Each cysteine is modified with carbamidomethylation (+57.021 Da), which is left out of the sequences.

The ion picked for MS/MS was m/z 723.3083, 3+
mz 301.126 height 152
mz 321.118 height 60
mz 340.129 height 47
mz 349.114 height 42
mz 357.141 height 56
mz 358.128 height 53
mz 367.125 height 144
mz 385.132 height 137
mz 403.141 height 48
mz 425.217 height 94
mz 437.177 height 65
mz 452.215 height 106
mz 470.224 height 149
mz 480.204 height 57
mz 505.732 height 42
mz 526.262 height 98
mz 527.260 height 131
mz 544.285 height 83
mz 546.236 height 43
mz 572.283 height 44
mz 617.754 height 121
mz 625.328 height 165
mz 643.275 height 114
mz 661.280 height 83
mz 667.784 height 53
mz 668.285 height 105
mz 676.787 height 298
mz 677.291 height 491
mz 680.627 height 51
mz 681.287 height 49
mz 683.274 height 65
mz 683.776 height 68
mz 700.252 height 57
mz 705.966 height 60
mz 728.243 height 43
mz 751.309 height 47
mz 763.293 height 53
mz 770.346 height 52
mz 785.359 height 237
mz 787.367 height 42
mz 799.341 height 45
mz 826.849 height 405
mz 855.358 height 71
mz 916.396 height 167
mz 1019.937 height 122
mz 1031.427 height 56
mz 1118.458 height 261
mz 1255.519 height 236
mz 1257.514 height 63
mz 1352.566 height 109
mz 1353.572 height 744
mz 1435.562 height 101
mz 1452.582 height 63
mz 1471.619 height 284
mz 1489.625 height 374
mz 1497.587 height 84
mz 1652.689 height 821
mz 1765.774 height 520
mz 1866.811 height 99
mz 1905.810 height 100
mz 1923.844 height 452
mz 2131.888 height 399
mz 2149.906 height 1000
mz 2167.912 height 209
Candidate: EDGTIYHPHSDMCVTSYR, very strong, 99%
PTMs: only the fixed ones; Calculated monoisotopic mass: 2166.9099 Da; Matched intensity: 60%; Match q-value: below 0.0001; Protein: Polypeptide N-acetylgalactosaminyltransferase (GALNT4, A0A674DEX9)
Marked peaks: 301.126 [internal-YH]; 385.132 [b4-H2O+]; 403.141 [b4+]; 425.217 [y3+]; 437.177 [internal-PHSD]; 526.262 [y4+]; 617.754 [b11-H2O++]; 625.328 [y5+]; 661.280 [b6-H2O+]; 667.784 [y11-H2O++]; 676.787 [y11++]; 677.291 [y11++ isotope]; 683.274 [b12-H2O++]; 683.776 [b12-H2O++ isotope]; 728.243 [internal-PHSDMC]; 763.293 [b13-H2O++]; 785.359 [y6+]; 826.849 [y13++]; 916.396 [y7+]; 1019.937 [y17++]; 1031.427 [y8+]; 1118.458 [y9+]; 1255.519 [y10+]; 1352.566 [y11+]; 1471.619 [y12-H2O+]; 1489.625 [y12+]; 1652.689 [y13+]; 1765.774 [y14+]; 1866.811 [y15+]; 1923.844 [y16+]; 2167.912 [p+]

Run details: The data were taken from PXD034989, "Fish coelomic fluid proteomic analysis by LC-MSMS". The proteins had been digested by trypsin. Data were collected on timsTOF Pro.